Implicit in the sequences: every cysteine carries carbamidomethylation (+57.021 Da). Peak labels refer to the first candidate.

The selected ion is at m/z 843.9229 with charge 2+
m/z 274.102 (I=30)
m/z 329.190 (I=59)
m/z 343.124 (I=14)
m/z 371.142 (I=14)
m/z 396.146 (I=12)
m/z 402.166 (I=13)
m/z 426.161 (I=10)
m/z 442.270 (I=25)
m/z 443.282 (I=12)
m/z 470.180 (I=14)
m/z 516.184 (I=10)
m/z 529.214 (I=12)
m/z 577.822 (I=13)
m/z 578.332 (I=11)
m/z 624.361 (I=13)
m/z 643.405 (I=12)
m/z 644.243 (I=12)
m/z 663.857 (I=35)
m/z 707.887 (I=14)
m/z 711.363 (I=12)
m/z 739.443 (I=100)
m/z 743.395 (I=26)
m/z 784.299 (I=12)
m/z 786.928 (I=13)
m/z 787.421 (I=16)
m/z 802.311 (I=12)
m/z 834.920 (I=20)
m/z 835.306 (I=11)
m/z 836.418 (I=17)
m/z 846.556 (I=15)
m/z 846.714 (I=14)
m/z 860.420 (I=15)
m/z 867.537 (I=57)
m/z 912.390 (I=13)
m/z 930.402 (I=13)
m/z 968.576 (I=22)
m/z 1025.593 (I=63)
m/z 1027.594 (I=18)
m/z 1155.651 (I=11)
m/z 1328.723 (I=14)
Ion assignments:
- y3+, 329.190
- y4+, 442.270
- y7+, 739.443
- y8+, 867.537
- y9+, 968.576
- y10+, 1025.593
- y11++, 577.822
- y13++, 663.857
- b3+, 274.102
- b4-H2O+, 343.124
- b7-H2O+, 644.243
- b9-H2O+, 802.311
- b10-H2O+, 930.402
- parent-H2O++, 834.920
Proposed sequence: DSASATEGTKPSLLPGR, probability 99%
Modified residues: none
Formula: C70H119N21O27
Monoisotopic mass: 1685.8584 Da
Precursor mass error: -16.1 ppm
Matched intensity: 57%
Cleavages seen: 9 of 16
Precursor neutral mass: 1685.831 Da
Termini: one end was not made by the enzyme
Residues whose order the peaks leave open: D1-A3, A5-T6, P11-L13, P15-R17

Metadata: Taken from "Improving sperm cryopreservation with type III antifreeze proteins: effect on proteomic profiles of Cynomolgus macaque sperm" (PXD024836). Recorded for this sample: organism: Macaca fascicularis; material: sperm. Proteins were digested with trypsin. Measurements were performed with timsTOF Pro as the instrument.